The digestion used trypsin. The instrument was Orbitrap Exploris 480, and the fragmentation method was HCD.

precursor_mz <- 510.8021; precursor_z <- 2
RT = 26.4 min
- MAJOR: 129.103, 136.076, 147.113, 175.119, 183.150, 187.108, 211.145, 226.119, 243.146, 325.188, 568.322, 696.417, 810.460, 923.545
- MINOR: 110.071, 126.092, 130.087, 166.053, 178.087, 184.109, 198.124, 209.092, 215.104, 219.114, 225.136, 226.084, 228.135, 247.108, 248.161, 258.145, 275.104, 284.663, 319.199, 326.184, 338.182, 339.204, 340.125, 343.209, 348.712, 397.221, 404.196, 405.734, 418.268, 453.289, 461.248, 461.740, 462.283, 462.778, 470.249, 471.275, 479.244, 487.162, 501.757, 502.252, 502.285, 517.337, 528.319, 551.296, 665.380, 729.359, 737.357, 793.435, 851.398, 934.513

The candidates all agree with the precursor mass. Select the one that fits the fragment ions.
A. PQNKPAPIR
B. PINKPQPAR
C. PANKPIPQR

B: PINKPQPAR. The b and y ion matches total 4 for A, 11 for B and 3 for C.

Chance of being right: 0.99
Peak annotations: y5 at 568.32; y7 at 810.46; a2 at 183.15; int. NK at 243.15; int. PQ at 226.12; b2 at 211.15; y6 at 696.42; b3 at 325.19; y1 at 175.12; y8 at 923.55; y3 at 343.21; y7 2+ at 405.73; y3-NH3 at 326.18; y7-NH3 at 793.44; p-NH3 2+ at 502.29; y5-NH3 at 551.30; int. IN at 228.14; y6 2+ at 348.71; int. PQ-CO at 198.12; y7-NH3 2+ at 397.22; y5 2+ at 284.66